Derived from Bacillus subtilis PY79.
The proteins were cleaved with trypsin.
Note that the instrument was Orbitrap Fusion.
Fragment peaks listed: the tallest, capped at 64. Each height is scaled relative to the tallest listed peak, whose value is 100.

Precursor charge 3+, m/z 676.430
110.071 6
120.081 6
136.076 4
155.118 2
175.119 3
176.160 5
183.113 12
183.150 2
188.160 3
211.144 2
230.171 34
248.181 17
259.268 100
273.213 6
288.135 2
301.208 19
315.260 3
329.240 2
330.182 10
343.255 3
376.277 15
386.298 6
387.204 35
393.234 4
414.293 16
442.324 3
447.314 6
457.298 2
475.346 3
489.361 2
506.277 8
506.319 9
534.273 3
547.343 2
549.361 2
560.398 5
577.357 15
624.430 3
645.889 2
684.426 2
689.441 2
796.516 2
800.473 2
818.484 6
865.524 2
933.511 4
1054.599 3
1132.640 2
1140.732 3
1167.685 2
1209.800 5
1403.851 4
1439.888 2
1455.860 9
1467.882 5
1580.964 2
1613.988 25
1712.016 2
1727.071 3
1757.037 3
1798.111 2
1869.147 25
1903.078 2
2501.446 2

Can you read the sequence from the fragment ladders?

The precursor ion (m/z 676.430, charge 3+) has a neutral mass of 2026.268 Da.

Reading from the C-terminal end, the y series starts at water plus a proton (19.018):
y1 376.277: +357.259 = K(+229.16)
y2 447.314: +71.037 = A
y3 560.398: +113.084 = L/I
y4 689.441: +129.043 = E
y5 818.484: +129.043 = E
y6 933.511: +115.027 = D
y8 1403.851: +470.340 = tentatively K(+229.16) + L/I, order unknown
y10 1613.988: +210.137 = tentatively L/I + P, order unknown
y11 1727.071: +113.083 = L/I
Intact peptide (MH+) less the final y ion: 300.20 = A with the terminal +229.16

b series read N-terminus first; origin at a proton (1.007):
b1 301.208: +300.201 = A with the terminal +229.16
b2 414.293: +113.085 = L/I
b4 624.430: +210.137 = tentatively L/I + P, order unknown
b? 1209.800: +585.370 = a gap (residues unknown)
b? 1467.882: +258.082 = a mass that would fit E + E
b? 1580.964: +113.082 = L/I
MH+ - H2O - last b ion: 428.30 = tentatively A + K(+229.16), order unknown

These steps get as far as [TMT6plex]-AL(210.137 Da)(470.340 Da)DEELAK[TMT6plex], leaving the gaps open. L = Leu or Ile.

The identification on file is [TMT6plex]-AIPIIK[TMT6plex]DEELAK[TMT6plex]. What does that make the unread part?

PI weighs 210.137, for the gap of 210.137.
IK[TMT6plex] weighs 470.342, for the gap of 470.340.
Its calculated mass is 2026.265 Da, and the precursor gives 2026.268.

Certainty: 99%
Peak annotations: 230.171 [whole tag]; 273.213 [a1]; 301.208 [b1]; 376.277 [y1]; 386.298 [a2]; 414.293 [b2]; 447.314 [y2]; 506.319 [y9+++]; 560.398 [y3]; 624.430 [b4]; 645.889 [y7++]; 689.441 [y4]; 796.516 [int PIIK[TMT6plex]D]; 800.473 [y5-H2O]; 818.484 [y5]; 933.511 [y6]; 1209.800 [b7]; 1403.851 [y8]; 1439.888 [a9]; 1467.882 [b9]; 1580.964 [b10]; 1613.988 [y10]; 1727.071 [y11]